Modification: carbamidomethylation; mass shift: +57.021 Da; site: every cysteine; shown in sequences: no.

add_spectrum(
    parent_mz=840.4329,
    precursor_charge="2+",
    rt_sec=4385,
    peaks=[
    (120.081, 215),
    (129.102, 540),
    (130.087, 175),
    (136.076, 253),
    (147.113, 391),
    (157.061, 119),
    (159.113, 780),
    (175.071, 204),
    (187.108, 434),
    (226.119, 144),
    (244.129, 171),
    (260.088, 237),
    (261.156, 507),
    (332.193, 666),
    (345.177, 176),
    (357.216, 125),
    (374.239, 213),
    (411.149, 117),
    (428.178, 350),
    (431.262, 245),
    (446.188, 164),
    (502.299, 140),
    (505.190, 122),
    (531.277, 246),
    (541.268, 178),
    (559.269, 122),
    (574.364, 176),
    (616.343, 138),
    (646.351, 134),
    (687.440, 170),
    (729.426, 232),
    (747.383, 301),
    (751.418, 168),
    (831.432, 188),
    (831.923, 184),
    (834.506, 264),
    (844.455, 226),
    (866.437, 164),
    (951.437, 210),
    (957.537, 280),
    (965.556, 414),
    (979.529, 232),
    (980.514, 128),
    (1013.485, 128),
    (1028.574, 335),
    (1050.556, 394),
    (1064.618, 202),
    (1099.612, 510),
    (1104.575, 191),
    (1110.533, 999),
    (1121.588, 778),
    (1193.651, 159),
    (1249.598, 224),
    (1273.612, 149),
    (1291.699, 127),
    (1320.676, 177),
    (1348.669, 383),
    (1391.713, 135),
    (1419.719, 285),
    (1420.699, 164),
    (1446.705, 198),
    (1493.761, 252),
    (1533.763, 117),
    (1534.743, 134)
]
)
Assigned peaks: 159.11 a2+ | 1121.59 y11+ | 332.19 y3+ | 129.10 y1-H2O+ | 261.16 y2+ | 187.11 b2+ | 1050.56 y10+ | 147.11 y1+ | 1348.67 b14+ | 428.18 b5-H2O+ | 747.38 y15++ | 1419.72 b15+ | 1493.76 y15+ | 531.28 a6+ | 431.26 y4+ | 260.09 int(SDG) | 729.43 y7+ | 979.53 y9+ | 1249.60 b13+ | 951.44 b10+ | 1104.58 y11-NH3+ | 831.43 prec-H2O++ | 831.92 prec-NH3++ | 541.27 b6-H2O+ | 1320.68 a14+ | 130.09 y1-NH3+ | 244.13 y2-NH3+ | 446.19 b5+ | 866.44 y8+ | 502.30 y5+ | 616.34 y6+ | 1391.71 a15+ | 646.35 y13++ | 1291.70 y13+ | 559.27 b6+ | 1533.76 b16+
Proposed sequence: SVSDGIAALDLNAVANK plus a sodium ion in place of a proton (+21.982 Da), site not determined
Match probability: 90%
Protein match: Apolipoprotein B-100 (APOB, P04114) | Neutral mass: 1678.851 Da

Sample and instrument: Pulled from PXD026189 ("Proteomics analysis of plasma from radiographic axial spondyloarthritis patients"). Organism(s): Homo sapiens. Sample conditions: material: depleted plasma; time: baseline; treatment: none (pre-treatment); clinical group: axial spondyloarthritis, responder. The protease used was trypsin. The instrument was Q Exactive HF.